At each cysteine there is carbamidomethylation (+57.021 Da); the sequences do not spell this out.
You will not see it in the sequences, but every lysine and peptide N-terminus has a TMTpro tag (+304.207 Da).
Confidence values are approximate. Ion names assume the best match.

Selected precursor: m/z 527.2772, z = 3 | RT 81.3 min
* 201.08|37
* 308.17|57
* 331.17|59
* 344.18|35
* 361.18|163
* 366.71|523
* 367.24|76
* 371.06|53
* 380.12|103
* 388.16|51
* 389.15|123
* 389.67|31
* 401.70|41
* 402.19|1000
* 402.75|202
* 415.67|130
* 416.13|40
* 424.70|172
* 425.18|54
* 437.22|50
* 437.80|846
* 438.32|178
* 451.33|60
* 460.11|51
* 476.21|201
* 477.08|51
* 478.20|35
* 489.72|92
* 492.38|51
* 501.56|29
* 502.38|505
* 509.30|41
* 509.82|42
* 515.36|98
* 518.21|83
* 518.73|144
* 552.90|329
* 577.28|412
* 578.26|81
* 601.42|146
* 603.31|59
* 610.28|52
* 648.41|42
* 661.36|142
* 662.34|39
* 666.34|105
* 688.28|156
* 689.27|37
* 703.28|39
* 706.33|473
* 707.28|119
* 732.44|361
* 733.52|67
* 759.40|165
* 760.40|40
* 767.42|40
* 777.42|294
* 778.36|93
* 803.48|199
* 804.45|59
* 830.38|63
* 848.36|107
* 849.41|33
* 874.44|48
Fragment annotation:
361.18  y2 +WR
476.21  y3 +D
577.28  y4 +T
706.33  y5 +E
777.42  y6 +A
389.15  y6²⁺
848.36  y7 +A
424.70  y7²⁺
661.36  b3 +LGW
732.44  b4 +A
366.71  b4²⁺
803.48  b5 +A
402.19  b5²⁺
874.44  b6 +A
437.80  b6²⁺
502.38  b7²⁺ +E
552.90  b8²⁺ +T
610.28  b9²⁺ +D
344.18  y2-NH3
688.28  y5-H2O
830.38  y7-H2O
415.67  y7-H2O²⁺
601.42  b9-H2O²⁺
477.08  y3 iso1
578.26  y4 iso1
662.34  b3 iso1
707.28  y5 iso1
733.52  b4 iso1
778.36  y6 iso1
804.45  b5 iso1
849.41  y7 iso1
Suggested sequence: LGWAAAETDWR
How sure: very strong
Formula: C66[13C]7H107N17[15N]2O20
Calculated mass: 1578.8115 Da
Precursor error: -1.1 ppm
Explained intensity: 75%
Bonds covered: 7 of 10
From protein: Oxidoreductase (KY5_6929, A0A291QK96)
Residues: 64-74
Taxon: Streptomyces formicae
Neutral mass: 1578.810 Da

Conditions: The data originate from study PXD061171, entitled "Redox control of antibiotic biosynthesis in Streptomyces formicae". Taxonomy: Streptomyces formicae. The sample: material: whole-cell biomass; medium: SFM agar; time: 5 days growth. The digest was prepared with trypsin. Which instrument and fragmentation? Orbitrap Eclipse and CID. Low-resolution MS/MS; allow 0.5 m/z on fragment masses.